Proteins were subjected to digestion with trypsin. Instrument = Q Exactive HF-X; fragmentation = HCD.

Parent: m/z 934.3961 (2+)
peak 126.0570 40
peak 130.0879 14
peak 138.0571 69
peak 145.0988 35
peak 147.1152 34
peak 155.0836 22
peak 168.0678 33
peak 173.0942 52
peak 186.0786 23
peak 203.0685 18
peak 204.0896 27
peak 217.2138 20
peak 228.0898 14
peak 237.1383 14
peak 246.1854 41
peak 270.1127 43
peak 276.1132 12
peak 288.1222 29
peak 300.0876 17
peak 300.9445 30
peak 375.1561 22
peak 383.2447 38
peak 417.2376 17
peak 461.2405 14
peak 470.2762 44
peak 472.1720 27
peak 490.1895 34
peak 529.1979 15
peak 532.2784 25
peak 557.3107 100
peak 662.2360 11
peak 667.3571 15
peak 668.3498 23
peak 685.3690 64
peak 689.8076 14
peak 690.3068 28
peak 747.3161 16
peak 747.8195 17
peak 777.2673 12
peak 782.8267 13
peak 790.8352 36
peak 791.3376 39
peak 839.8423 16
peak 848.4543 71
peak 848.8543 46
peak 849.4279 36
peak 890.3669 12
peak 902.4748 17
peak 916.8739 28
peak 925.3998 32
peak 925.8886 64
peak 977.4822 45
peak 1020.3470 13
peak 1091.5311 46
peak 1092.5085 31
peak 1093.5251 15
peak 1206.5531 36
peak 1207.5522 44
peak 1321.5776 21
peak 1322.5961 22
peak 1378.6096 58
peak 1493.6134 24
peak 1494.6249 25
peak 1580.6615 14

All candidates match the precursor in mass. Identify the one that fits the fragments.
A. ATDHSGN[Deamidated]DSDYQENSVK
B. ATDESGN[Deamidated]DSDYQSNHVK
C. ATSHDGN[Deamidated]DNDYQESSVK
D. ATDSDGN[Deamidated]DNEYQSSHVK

ATDSDGN[Deamidated]DNEYQSSHVK (D). Count the b and y ions that match: 6 for A, 7 for B, 3 for C and 22 for D.

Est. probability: 98%
What each peak is: y5 at 557.31 | y6 at 685.37 | prec-17^2 at 925.89 | y12 at 1378.61 | b2 at 173.09 | y9 at 1091.53 | y8 at 977.48 | y4 at 470.28 | y10 isotope at 1207.55 | b3-18 at 270.11 | y2 at 246.19 | y14^2 isotope at 791.34 | y3 at 383.24 | y10 at 1206.55 | y14^2 at 790.84 | a2 at 145.10 | y1 at 147.12 | b5 at 490.19 | prec-18^2 at 925.40 | b3 at 288.12 | b5-18 at 472.17 | y13 isotope at 1494.62 | y13 at 1493.61 | y6-17 at 668.35 | b2-18 at 155.08 | b4 at 375.16 | y11 at 1321.58 | int(DS) at 203.07 | y13^2 isotope at 747.82 | y13^2 at 747.32 | y15-17^2 at 839.84 | y6-18 at 667.36 | b6-18 at 529.20 | y12^2 at 689.81 | y1-17 at 130.09 | int(HV) at 237.14 | y14 at 1580.66 | b10 at 1020.35 | y16-17^2 at 890.37 | b8 at 777.27 | b7 at 662.24